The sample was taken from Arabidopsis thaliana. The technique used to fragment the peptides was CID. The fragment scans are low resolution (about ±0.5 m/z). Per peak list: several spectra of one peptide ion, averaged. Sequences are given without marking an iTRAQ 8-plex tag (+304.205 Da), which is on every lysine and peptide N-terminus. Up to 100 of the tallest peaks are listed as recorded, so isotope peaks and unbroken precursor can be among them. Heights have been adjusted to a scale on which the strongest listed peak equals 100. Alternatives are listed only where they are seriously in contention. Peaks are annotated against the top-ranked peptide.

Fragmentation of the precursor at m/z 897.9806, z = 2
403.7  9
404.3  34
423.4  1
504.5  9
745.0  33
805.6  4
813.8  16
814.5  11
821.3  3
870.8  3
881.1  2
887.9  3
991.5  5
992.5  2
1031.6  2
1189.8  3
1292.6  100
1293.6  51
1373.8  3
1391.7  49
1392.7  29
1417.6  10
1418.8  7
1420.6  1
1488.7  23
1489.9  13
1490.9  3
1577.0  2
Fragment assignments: 1292.6 (y14) | 1293.6 (y14 isotope) | 1391.7 (y15) | 404.3 (b1) | 1392.7 (y15 isotope) | 1488.7 (b13) | 1489.9 (b13 isotope) | 1417.6 (b12) | 991.5 (y11) | 1189.8 (b10) | 821.3 (y9) | 1373.8 (y15-H2O) | 1031.6 (b8) | 992.5 (y11 isotope)
Sequence: VVPGFLGGSADLASSN, very strong, 99%
Mods: only the fixed ones
Formula: C72[13C]7H127N20[15N]O26
Calculated monoisotopic mass: 1793.9466 Da
Intensity explained: 76%
Backbone bonds with an ion: 8 of 15
Protein match: Transketolase-1, chloroplastic (TKL-1, Q8RWV0)
Protein positions: 447-462